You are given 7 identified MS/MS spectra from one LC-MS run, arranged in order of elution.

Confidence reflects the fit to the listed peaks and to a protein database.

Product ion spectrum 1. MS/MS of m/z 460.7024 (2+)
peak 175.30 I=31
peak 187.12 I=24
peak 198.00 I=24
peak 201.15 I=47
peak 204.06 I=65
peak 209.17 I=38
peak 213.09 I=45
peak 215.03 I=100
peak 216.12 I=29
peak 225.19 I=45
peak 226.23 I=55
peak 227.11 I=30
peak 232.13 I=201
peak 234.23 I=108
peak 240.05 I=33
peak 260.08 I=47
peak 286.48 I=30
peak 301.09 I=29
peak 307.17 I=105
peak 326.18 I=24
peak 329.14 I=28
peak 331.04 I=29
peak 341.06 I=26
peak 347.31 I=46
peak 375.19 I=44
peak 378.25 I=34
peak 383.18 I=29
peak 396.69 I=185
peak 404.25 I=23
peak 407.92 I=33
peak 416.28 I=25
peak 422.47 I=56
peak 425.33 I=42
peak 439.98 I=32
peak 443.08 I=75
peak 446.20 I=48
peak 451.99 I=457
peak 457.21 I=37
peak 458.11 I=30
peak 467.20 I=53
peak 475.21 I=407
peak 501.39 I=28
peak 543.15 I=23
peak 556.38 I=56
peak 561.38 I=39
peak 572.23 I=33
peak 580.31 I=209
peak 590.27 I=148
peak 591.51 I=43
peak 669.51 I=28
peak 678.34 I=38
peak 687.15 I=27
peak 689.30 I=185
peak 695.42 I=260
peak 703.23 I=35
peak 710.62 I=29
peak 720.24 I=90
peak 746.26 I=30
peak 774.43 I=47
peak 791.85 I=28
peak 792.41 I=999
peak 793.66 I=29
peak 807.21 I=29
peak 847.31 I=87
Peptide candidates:
  AC[+57.0215]VDPAC[+57.0215]K (high)
PTMs: carbamidomethylation on C2 and carbamidomethylation on C7
Formula: C36H61N11O13S2
Source protein: Transformation/transcription domain-associated protein (Trrap, A0A1D5RLL4)
Taxon: Mus musculus
Interpreted peaks:
peak 175.30 I=31 "n/a"
peak 187.12 I=24 "n/a"
peak 198.00 I=24 "n/a"
peak 201.15 I=47 "n/a"
peak 204.06 I=65 "a2"
peak 209.17 I=38 "n/a"
peak 213.09 I=45 "n/a"
peak 215.03 I=100 "b2-NH3"
peak 216.12 I=29 "n/a"
peak 225.19 I=45 "n/a"
peak 226.23 I=55 "n/a"
peak 227.11 I=30 "n/a"
peak 232.13 I=201 "b2"
peak 234.23 I=108 "n/a"
peak 240.05 I=33 "n/a"
peak 260.08 I=47 "n/a"
peak 286.48 I=30 "n/a"
peak 301.09 I=29 "n/a"
peak 307.17 I=105 "y2"
peak 326.18 I=24 "n/a"
peak 329.14 I=28 "n/a"
peak 331.04 I=29 "n/a"
peak 341.06 I=26 "n/a"
peak 347.31 I=46 "n/a"
peak 375.19 I=44 "n/a"
peak 378.25 I=34 "y3"
peak 383.18 I=29 "n/a"
peak 396.69 I=185 "n/a"
peak 404.25 I=23 "n/a"
peak 407.92 I=33 "n/a"
peak 416.28 I=25 "n/a"
peak 422.47 I=56 "n/a"
peak 425.33 I=42 "n/a"
peak 439.98 I=32 "n/a"
peak 443.08 I=75 "n/a"
peak 446.20 I=48 "b4"
peak 451.99 I=457 "parent-H2O^2+"
peak 457.21 I=37 "n/a"
peak 458.11 I=30 "n/a"
peak 467.20 I=53 "n/a"
peak 475.21 I=407 "y4"
peak 501.39 I=28 "n/a"
peak 543.15 I=23 "b5"
peak 556.38 I=56 "n/a"
peak 561.38 I=39 "n/a"
peak 572.23 I=33 "y5-H2O"
peak 580.31 I=209 "n/a"
peak 590.27 I=148 "y5"
peak 591.51 I=43 "n/a"
peak 669.51 I=28 "n/a"
peak 678.34 I=38 "n/a"
peak 687.15 I=27 "n/a"
peak 689.30 I=185 "y6"
peak 695.42 I=260 "n/a"
peak 703.23 I=35 "n/a"
peak 710.62 I=29 "n/a"
peak 720.24 I=90 "n/a"
peak 746.26 I=30 "n/a"
peak 774.43 I=47 "b7"
peak 791.85 I=28 "n/a"
peak 792.41 I=999 "n/a"
peak 793.66 I=29 "n/a"
peak 807.21 I=29 "n/a"
peak 847.31 I=87 "n/a"

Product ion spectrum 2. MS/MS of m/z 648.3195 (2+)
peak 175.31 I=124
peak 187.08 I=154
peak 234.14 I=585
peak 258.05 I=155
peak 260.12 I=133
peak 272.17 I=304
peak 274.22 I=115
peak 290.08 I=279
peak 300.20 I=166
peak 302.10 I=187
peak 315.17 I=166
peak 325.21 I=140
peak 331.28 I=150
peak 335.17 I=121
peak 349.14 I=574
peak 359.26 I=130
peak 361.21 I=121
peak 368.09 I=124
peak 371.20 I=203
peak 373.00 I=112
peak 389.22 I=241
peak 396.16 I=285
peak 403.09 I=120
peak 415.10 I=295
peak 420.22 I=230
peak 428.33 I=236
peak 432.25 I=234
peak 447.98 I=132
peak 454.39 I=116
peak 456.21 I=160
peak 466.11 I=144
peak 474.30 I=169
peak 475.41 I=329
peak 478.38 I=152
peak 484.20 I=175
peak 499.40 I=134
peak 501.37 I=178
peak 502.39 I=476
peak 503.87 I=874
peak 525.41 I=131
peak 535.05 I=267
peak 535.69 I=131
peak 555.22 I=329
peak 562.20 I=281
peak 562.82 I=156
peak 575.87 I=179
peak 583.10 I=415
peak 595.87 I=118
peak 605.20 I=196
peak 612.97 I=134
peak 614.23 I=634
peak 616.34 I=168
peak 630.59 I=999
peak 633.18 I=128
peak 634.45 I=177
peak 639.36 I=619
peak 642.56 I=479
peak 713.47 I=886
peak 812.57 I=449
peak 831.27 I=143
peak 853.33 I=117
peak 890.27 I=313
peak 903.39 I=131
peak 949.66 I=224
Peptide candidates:
  GDSSHVVGEGVPR (high)
PTMs: none
Formula: C53H86N18O20
Source protein: Biogenesis of lysosome-related organelles complex 1 subunit 4 (Bloc1s4, Q8VED2)
Taxon: Mus musculus
Interpreted peaks:
peak 175.31 I=124 "y1"
peak 187.08 I=154 "n/a"
peak 234.14 I=585 "n/a"
peak 258.05 I=155 "n/a"
peak 260.12 I=133 "b3"
peak 272.17 I=304 "y2"
peak 274.22 I=115 "n/a"
peak 290.08 I=279 "n/a"
peak 300.20 I=166 "n/a"
peak 302.10 I=187 "n/a"
peak 315.17 I=166 "n/a"
peak 325.21 I=140 "n/a"
peak 331.28 I=150 "n/a"
peak 335.17 I=121 "n/a"
peak 349.14 I=574 "n/a"
peak 359.26 I=130 "n/a"
peak 361.21 I=121 "n/a"
peak 368.09 I=124 "n/a"
peak 371.20 I=203 "y3"
peak 373.00 I=112 "n/a"
peak 389.22 I=241 "n/a"
peak 396.16 I=285 "n/a"
peak 403.09 I=120 "n/a"
peak 415.10 I=295 "n/a"
peak 420.22 I=230 "n/a"
peak 428.33 I=236 "y4"
peak 432.25 I=234 "n/a"
peak 447.98 I=132 "n/a"
peak 454.39 I=116 "n/a"
peak 456.21 I=160 "a5"
peak 466.11 I=144 "b5-H2O"
peak 474.30 I=169 "n/a"
peak 475.41 I=329 "y9^2+"
peak 478.38 I=152 "n/a"
peak 484.20 I=175 "b5"
peak 499.40 I=134 "n/a"
peak 501.37 I=178 "n/a"
peak 502.39 I=476 "n/a"
peak 503.87 I=874 "n/a"
peak 525.41 I=131 "n/a"
peak 535.05 I=267 "n/a"
peak 535.69 I=131 "n/a"
peak 555.22 I=329 "n/a"
peak 562.20 I=281 "n/a"
peak 562.82 I=156 "n/a"
peak 575.87 I=179 "n/a"
peak 583.10 I=415 "b6"
peak 595.87 I=118 "n/a"
peak 605.20 I=196 "n/a"
peak 612.97 I=134 "n/a"
peak 614.23 I=634 "y6"
peak 616.34 I=168 "n/a"
peak 630.59 I=999 "n/a"
peak 633.18 I=128 "n/a"
peak 634.45 I=177 "n/a"
peak 639.36 I=619 "parent-H2O^2+"
peak 642.56 I=479 "n/a"
peak 713.47 I=886 "y7"
peak 812.57 I=449 "y8"
peak 831.27 I=143 "n/a"
peak 853.33 I=117 "n/a"
peak 890.27 I=313 "n/a"
peak 903.39 I=131 "n/a"
peak 949.66 I=224 "y9"

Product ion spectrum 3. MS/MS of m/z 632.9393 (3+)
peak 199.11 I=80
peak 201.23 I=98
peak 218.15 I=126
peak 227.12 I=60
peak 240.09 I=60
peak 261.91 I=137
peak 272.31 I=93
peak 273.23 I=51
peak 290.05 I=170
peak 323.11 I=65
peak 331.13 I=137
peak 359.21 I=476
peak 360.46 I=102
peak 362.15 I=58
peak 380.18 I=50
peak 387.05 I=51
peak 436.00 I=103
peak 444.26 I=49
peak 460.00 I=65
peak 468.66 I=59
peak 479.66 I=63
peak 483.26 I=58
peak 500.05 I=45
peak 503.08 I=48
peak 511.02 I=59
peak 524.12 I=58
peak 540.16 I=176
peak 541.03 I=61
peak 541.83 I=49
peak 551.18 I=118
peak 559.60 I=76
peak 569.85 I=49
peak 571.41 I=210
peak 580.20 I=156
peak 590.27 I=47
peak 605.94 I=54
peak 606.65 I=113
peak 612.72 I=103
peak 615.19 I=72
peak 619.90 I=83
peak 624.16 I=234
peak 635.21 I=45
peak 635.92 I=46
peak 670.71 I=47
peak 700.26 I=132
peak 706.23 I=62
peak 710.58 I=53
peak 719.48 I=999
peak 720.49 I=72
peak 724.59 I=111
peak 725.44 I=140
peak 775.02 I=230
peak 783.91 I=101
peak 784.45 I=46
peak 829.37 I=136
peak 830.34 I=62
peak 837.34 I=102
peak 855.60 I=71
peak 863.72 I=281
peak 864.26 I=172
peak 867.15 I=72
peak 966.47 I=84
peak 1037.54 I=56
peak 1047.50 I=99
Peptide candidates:
  AVC[+57.0215]EPESSAEHEPDPSR (high)
PTMs: carbamidomethylation on C3
Formula: C76H117N23O32S
Source protein: G-protein coupled receptor-associated sorting protein 1 (Gprasp1, Q5U4C1)
Taxon: Mus musculus
Interpreted peaks:
peak 199.11 I=80 "n/a"
peak 201.23 I=98 "n/a"
peak 218.15 I=126 "n/a"
peak 227.12 I=60 "n/a"
peak 240.09 I=60 "n/a"
peak 261.91 I=137 "n/a"
peak 272.31 I=93 "n/a"
peak 273.23 I=51 "n/a"
peak 290.05 I=170 "n/a"
peak 323.11 I=65 "n/a"
peak 331.13 I=137 "b3"
peak 359.21 I=476 "y3"
peak 360.46 I=102 "n/a"
peak 362.15 I=58 "n/a"
peak 380.18 I=50 "n/a"
peak 387.05 I=51 "n/a"
peak 436.00 I=103 "n/a"
peak 444.26 I=49 "n/a"
peak 460.00 I=65 "n/a"
peak 468.66 I=59 "n/a"
peak 479.66 I=63 "n/a"
peak 483.26 I=58 "n/a"
peak 500.05 I=45 "n/a"
peak 503.08 I=48 "n/a"
peak 511.02 I=59 "n/a"
peak 524.12 I=58 "n/a"
peak 540.16 I=176 "n/a"
peak 541.03 I=61 "n/a"
peak 541.83 I=49 "n/a"
peak 551.18 I=118 "n/a"
peak 559.60 I=76 "n/a"
peak 569.85 I=49 "n/a"
peak 571.41 I=210 "n/a"
peak 580.20 I=156 "n/a"
peak 590.27 I=47 "n/a"
peak 605.94 I=54 "n/a"
peak 606.65 I=113 "y11^2+"
peak 612.72 I=103 "n/a"
peak 615.19 I=72 "n/a"
peak 619.90 I=83 "n/a"
peak 624.16 I=234 "n/a"
peak 635.21 I=45 "n/a"
peak 635.92 I=46 "n/a"
peak 670.71 I=47 "y12^2+"
peak 700.26 I=132 "y6"
peak 706.23 I=62 "n/a"
peak 710.58 I=53 "n/a"
peak 719.48 I=999 "y13^2+"
peak 720.49 I=72 "n/a"
peak 724.59 I=111 "n/a"
peak 725.44 I=140 "n/a"
peak 775.02 I=230 "y14-H2O^2+"
peak 783.91 I=101 "y14^2+"
peak 784.45 I=46 "n/a"
peak 829.37 I=136 "n/a"
peak 830.34 I=62 "n/a"
peak 837.34 I=102 "y7"
peak 855.60 I=71 "n/a"
peak 863.72 I=281 "y15^2+"
peak 864.26 I=172 "n/a"
peak 867.15 I=72 "n/a"
peak 966.47 I=84 "y8"
peak 1037.54 I=56 "y9"
peak 1047.50 I=99 "n/a"

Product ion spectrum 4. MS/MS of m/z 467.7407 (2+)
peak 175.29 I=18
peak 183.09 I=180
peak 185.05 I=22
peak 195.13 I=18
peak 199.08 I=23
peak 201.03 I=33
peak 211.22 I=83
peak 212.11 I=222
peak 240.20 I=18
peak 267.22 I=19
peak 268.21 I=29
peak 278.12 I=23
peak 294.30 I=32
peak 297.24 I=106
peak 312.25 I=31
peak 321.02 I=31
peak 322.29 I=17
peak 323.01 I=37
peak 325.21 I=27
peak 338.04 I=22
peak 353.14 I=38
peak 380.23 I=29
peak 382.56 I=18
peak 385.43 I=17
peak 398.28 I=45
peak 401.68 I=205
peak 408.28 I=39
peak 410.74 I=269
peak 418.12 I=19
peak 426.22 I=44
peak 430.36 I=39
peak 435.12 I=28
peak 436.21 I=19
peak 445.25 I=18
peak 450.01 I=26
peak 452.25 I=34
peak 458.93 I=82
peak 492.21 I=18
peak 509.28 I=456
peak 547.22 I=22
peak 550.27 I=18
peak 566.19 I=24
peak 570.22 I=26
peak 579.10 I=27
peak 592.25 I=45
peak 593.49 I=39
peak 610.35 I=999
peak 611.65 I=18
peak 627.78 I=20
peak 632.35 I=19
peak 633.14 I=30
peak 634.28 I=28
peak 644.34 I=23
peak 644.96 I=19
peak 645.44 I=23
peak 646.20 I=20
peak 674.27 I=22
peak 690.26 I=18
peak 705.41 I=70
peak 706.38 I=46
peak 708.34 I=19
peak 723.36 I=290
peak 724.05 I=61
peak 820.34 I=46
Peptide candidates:
  GGPLTGNYR (high)
PTMs: none
Formula: C40H63N13O13
Source protein: Carbonic anhydrase 13 (Ca13, Q9D6N1)
Taxon: Mus musculus
Interpreted peaks:
peak 175.29 I=18 "n/a"
peak 183.09 I=180 "n/a"
peak 185.05 I=22 "n/a"
peak 195.13 I=18 "n/a"
peak 199.08 I=23 "n/a"
peak 201.03 I=33 "n/a"
peak 211.22 I=83 "n/a"
peak 212.11 I=222 "b3"
peak 240.20 I=18 "n/a"
peak 267.22 I=19 "n/a"
peak 268.21 I=29 "n/a"
peak 278.12 I=23 "n/a"
peak 294.30 I=32 "n/a"
peak 297.24 I=106 "n/a"
peak 312.25 I=31 "n/a"
peak 321.02 I=31 "n/a"
peak 322.29 I=17 "n/a"
peak 323.01 I=37 "n/a"
peak 325.21 I=27 "b4"
peak 338.04 I=22 "n/a"
peak 353.14 I=38 "n/a"
peak 380.23 I=29 "n/a"
peak 382.56 I=18 "n/a"
peak 385.43 I=17 "n/a"
peak 398.28 I=45 "a5"
peak 401.68 I=205 "y7-H2O^2+"
peak 408.28 I=39 "b5-H2O"
peak 410.74 I=269 "y7^2+"
peak 418.12 I=19 "n/a"
peak 426.22 I=44 "b5"
peak 430.36 I=39 "n/a"
peak 435.12 I=28 "n/a"
peak 436.21 I=19 "n/a"
peak 445.25 I=18 "n/a"
peak 450.01 I=26 "n/a"
peak 452.25 I=34 "y3"
peak 458.93 I=82 "parent-H2O^2+"
peak 492.21 I=18 "n/a"
peak 509.28 I=456 "y4"
peak 547.22 I=22 "n/a"
peak 550.27 I=18 "n/a"
peak 566.19 I=24 "n/a"
peak 570.22 I=26 "n/a"
peak 579.10 I=27 "n/a"
peak 592.25 I=45 "y5-H2O"
peak 593.49 I=39 "n/a"
peak 610.35 I=999 "y5"
peak 611.65 I=18 "n/a"
peak 627.78 I=20 "n/a"
peak 632.35 I=19 "n/a"
peak 633.14 I=30 "n/a"
peak 634.28 I=28 "n/a"
peak 644.34 I=23 "n/a"
peak 644.96 I=19 "n/a"
peak 645.44 I=23 "n/a"
peak 646.20 I=20 "n/a"
peak 674.27 I=22 "n/a"
peak 690.26 I=18 "n/a"
peak 705.41 I=70 "y6-H2O"
peak 706.38 I=46 "n/a"
peak 708.34 I=19 "n/a"
peak 723.36 I=290 "y6"
peak 724.05 I=61 "n/a"
peak 820.34 I=46 "n/a"

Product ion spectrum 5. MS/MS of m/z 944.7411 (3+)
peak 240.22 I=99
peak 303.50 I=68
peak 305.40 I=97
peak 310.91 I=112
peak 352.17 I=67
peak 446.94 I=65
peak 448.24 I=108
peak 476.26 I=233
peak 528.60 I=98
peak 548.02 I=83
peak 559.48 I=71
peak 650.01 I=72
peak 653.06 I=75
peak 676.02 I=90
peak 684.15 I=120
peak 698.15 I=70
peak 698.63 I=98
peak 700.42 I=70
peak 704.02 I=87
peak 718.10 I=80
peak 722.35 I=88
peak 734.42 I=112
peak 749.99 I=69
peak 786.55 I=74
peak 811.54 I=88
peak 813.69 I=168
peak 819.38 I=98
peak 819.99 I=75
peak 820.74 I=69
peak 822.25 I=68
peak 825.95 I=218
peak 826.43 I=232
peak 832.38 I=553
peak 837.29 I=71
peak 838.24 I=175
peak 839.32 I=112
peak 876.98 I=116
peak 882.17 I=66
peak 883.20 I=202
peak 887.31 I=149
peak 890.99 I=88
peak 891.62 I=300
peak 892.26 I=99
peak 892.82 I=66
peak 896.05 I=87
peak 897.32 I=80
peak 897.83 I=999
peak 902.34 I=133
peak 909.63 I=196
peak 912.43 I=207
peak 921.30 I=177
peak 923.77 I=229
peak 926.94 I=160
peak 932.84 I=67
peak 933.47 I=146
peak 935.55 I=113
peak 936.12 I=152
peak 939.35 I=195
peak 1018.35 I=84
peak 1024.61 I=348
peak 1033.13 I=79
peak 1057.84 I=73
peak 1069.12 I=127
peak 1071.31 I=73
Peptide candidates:
  AAPVHTGEEDAEETPHHWWTDTC[+57.0215]R (fairly high)
PTMs: carbamidomethylation on C23
Formula: C121H170N36O42S
Source protein: Processing of 1, ribonuclease P/MRP family, (S. cerevisiae) (Pop1, Q8K205)
Taxon: Mus musculus
Interpreted peaks:
peak 240.22 I=99 "b3"
peak 303.50 I=68 "n/a"
peak 305.40 I=97 "n/a"
peak 310.91 I=112 "n/a"
peak 352.17 I=67 "n/a"
peak 446.94 I=65 "b9^2+"
peak 448.24 I=108 "a5"
peak 476.26 I=233 "b5"
peak 528.60 I=98 "n/a"
peak 548.02 I=83 "n/a"
peak 559.48 I=71 "n/a"
peak 650.01 I=72 "y9^2+"
peak 653.06 I=75 "n/a"
peak 676.02 I=90 "n/a"
peak 684.15 I=120 "n/a"
peak 698.15 I=70 "n/a"
peak 698.63 I=98 "n/a"
peak 700.42 I=70 "n/a"
peak 704.02 I=87 "n/a"
peak 718.10 I=80 "n/a"
peak 722.35 I=88 "n/a"
peak 734.42 I=112 "n/a"
peak 749.99 I=69 "n/a"
peak 786.55 I=74 "y19^3+"
peak 811.54 I=88 "n/a"
peak 813.69 I=168 "y12^2+"
peak 819.38 I=98 "n/a"
peak 819.99 I=75 "n/a"
peak 820.74 I=69 "n/a"
peak 822.25 I=68 "n/a"
peak 825.95 I=218 "n/a"
peak 826.43 I=232 "n/a"
peak 832.38 I=553 "y20^3+"
peak 837.29 I=71 "n/a"
peak 838.24 I=175 "y6"
peak 839.32 I=112 "y6 isotope"
peak 876.98 I=116 "n/a"
peak 882.17 I=66 "n/a"
peak 883.20 I=202 "n/a"
peak 887.31 I=149 "n/a"
peak 890.99 I=88 "n/a"
peak 891.62 I=300 "y22-H2O^3+"
peak 892.26 I=99 "b9"
peak 892.82 I=66 "n/a"
peak 896.05 I=87 "b17-H2O^2+"
peak 897.32 I=80 "n/a"
peak 897.83 I=999 "y22^3+"
peak 902.34 I=133 "n/a"
peak 909.63 I=196 "n/a"
peak 912.43 I=207 "n/a"
peak 921.30 I=177 "y23^3+"
peak 923.77 I=229 "n/a"
peak 926.94 I=160 "n/a"
peak 932.84 I=67 "n/a"
peak 933.47 I=146 "n/a"
peak 935.55 I=113 "n/a"
peak 936.12 I=152 "n/a"
peak 939.35 I=195 "n/a"
peak 1018.35 I=84 "n/a"
peak 1024.61 I=348 "y7"
peak 1033.13 I=79 "n/a"
peak 1057.84 I=73 "n/a"
peak 1069.12 I=127 "n/a"
peak 1071.31 I=73 "n/a"

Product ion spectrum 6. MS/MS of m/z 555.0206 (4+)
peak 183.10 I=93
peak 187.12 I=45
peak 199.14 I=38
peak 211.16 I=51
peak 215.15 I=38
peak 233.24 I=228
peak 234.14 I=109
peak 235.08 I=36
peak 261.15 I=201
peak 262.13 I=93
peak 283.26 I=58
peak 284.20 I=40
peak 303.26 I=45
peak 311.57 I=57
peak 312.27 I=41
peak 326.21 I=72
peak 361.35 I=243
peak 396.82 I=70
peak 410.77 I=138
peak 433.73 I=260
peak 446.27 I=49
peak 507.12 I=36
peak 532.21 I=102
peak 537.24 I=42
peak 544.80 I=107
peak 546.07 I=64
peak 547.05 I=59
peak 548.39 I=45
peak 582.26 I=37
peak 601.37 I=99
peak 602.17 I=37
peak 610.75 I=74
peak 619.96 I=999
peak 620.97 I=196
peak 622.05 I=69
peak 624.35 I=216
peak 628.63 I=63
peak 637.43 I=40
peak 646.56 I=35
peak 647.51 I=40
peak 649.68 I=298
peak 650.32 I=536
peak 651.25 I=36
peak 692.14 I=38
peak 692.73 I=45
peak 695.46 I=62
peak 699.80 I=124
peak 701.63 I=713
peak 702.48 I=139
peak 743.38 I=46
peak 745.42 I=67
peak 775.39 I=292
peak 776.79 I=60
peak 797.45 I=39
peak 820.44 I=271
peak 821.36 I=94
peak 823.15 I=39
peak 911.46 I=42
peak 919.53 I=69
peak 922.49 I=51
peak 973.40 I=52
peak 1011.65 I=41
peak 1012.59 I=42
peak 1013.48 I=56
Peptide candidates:
  GSQHDVPVVPLDMVDHQTDK (high)
PTMs: none
Formula: C94H149N27O33S
Source protein: Caspase-6 (Casp6, O08738)
Taxon: Mus musculus
Interpreted peaks:
peak 183.10 I=93 "n/a"
peak 187.12 I=45 "n/a"
peak 199.14 I=38 "n/a"
peak 211.16 I=51 "n/a"
peak 215.15 I=38 "n/a"
peak 233.24 I=228 "n/a"
peak 234.14 I=109 "n/a"
peak 235.08 I=36 "n/a"
peak 261.15 I=201 "n/a"
peak 262.13 I=93 "n/a"
peak 283.26 I=58 "n/a"
peak 284.20 I=40 "n/a"
peak 303.26 I=45 "n/a"
peak 311.57 I=57 "n/a"
peak 312.27 I=41 "n/a"
peak 326.21 I=72 "n/a"
peak 361.35 I=243 "b7^2+"
peak 396.82 I=70 "n/a"
peak 410.77 I=138 "b8^2+"
peak 433.73 I=260 "y11^3+"
peak 446.27 I=49 "n/a"
peak 507.12 I=36 "n/a"
peak 532.21 I=102 "y14^3+"
peak 537.24 I=42 "n/a"
peak 544.80 I=107 "y9^2+"
peak 546.07 I=64 "n/a"
peak 547.05 I=59 "n/a"
peak 548.39 I=45 "n/a"
peak 582.26 I=37 "n/a"
peak 601.37 I=99 "y10^2+"
peak 602.17 I=37 "n/a"
peak 610.75 I=74 "n/a"
peak 619.96 I=999 "n/a"
peak 620.97 I=196 "n/a"
peak 622.05 I=69 "n/a"
peak 624.35 I=216 "b6"
peak 628.63 I=63 "n/a"
peak 637.43 I=40 "n/a"
peak 646.56 I=35 "n/a"
peak 647.51 I=40 "n/a"
peak 649.68 I=298 "n/a"
peak 650.32 I=536 "n/a"
peak 651.25 I=36 "n/a"
peak 692.14 I=38 "n/a"
peak 692.73 I=45 "n/a"
peak 695.46 I=62 "n/a"
peak 699.80 I=124 "y12^2+"
peak 701.63 I=713 "n/a"
peak 702.48 I=139 "n/a"
peak 743.38 I=46 "y6"
peak 745.42 I=67 "n/a"
peak 775.39 I=292 "n/a"
peak 776.79 I=60 "n/a"
peak 797.45 I=39 "y14^2+"
peak 820.44 I=271 "b8"
peak 821.36 I=94 "b8 isotope"
peak 823.15 I=39 "n/a"
peak 911.46 I=42 "n/a"
peak 919.53 I=69 "b9"
peak 922.49 I=51 "n/a"
peak 973.40 I=52 "n/a"
peak 1011.65 I=41 "n/a"
peak 1012.59 I=42 "n/a"
peak 1013.48 I=56 "n/a"

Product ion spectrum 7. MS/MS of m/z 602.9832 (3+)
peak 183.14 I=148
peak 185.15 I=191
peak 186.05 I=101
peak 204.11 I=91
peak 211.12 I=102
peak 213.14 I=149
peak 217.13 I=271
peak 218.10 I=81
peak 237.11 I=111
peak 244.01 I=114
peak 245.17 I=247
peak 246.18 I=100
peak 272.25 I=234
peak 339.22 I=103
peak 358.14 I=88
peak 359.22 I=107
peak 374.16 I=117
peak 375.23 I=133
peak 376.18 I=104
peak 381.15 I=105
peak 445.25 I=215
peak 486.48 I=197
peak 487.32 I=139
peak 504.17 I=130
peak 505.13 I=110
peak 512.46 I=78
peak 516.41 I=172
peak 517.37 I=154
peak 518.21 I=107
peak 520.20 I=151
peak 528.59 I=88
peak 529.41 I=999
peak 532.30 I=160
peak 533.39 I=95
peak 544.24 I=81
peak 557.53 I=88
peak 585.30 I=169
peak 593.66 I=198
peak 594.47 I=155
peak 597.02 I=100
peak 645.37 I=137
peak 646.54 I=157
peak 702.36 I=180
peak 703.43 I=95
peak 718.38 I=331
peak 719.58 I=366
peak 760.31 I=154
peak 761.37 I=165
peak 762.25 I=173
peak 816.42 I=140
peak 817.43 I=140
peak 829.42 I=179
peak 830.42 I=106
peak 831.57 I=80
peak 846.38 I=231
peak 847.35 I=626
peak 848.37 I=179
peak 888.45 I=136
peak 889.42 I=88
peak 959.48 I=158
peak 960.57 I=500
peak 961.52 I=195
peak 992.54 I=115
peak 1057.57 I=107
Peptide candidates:
  RMLDMKANPIQGFSAK (high)
PTMs: none
Formula: C78H131N23O22S2
Source protein: Cytochrome c oxidase subunit 4 isoform 1, mitochondrial (Cox4i1, P19783)
Taxon: Mus musculus
Interpreted peaks:
peak 183.14 I=148 "n/a"
peak 185.15 I=191 "n/a"
peak 186.05 I=101 "n/a"
peak 204.11 I=91 "n/a"
peak 211.12 I=102 "n/a"
peak 213.14 I=149 "n/a"
peak 217.13 I=271 "n/a"
peak 218.10 I=81 "n/a"
peak 237.11 I=111 "n/a"
peak 244.01 I=114 "n/a"
peak 245.17 I=247 "n/a"
peak 246.18 I=100 "n/a"
peak 272.25 I=234 "n/a"
peak 339.22 I=103 "n/a"
peak 358.14 I=88 "n/a"
peak 359.22 I=107 "n/a"
peak 374.16 I=117 "n/a"
peak 375.23 I=133 "n/a"
peak 376.18 I=104 "n/a"
peak 381.15 I=105 "n/a"
peak 445.25 I=215 "n/a"
peak 486.48 I=197 "n/a"
peak 487.32 I=139 "n/a"
peak 504.17 I=130 "n/a"
peak 505.13 I=110 "n/a"
peak 512.46 I=78 "n/a"
peak 516.41 I=172 "b4"
peak 517.37 I=154 "n/a"
peak 518.21 I=107 "n/a"
peak 520.20 I=151 "n/a"
peak 528.59 I=88 "n/a"
peak 529.41 I=999 "b9^2+"
peak 532.30 I=160 "n/a"
peak 533.39 I=95 "n/a"
peak 544.24 I=81 "n/a"
peak 557.53 I=88 "n/a"
peak 585.30 I=169 "n/a"
peak 593.66 I=198 "n/a"
peak 594.47 I=155 "n/a"
peak 597.02 I=100 "n/a"
peak 645.37 I=137 "n/a"
peak 646.54 I=157 "y12^2+"
peak 702.36 I=180 "n/a"
peak 703.43 I=95 "n/a"
peak 718.38 I=331 "n/a"
peak 719.58 I=366 "n/a"
peak 760.31 I=154 "y14^2+"
peak 761.37 I=165 "n/a"
peak 762.25 I=173 "n/a"
peak 816.42 I=140 "n/a"
peak 817.43 I=140 "n/a"
peak 829.42 I=179 "b7-NH3 or y8-H2O"
peak 830.42 I=106 "n/a"
peak 831.57 I=80 "n/a"
peak 846.38 I=231 "b7"
peak 847.35 I=626 "y8"
peak 848.37 I=179 "y8 isotope"
peak 888.45 I=136 "n/a"
peak 889.42 I=88 "n/a"
peak 959.48 I=158 "n/a"
peak 960.57 I=500 "b8"
peak 961.52 I=195 "n/a"
peak 992.54 I=115 "n/a"
peak 1057.57 I=107 "b9"

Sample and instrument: Taxon: Mus musculus. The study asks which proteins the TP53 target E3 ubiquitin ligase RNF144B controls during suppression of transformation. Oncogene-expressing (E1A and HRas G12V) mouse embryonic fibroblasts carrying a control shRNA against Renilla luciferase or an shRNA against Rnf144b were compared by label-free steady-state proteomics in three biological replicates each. Sample details: material: oncogene-expressing (E1A, HRas G12V) mouse embryonic fibroblasts; genotype: control shRNA (Renilla); medium: DMEM with 10% FBS. Digestion was done with trypsin. MS/MS on Orbitrap Eclipse, fragmentation by HCD. Fragment m/z values are accurate only to about 0.5.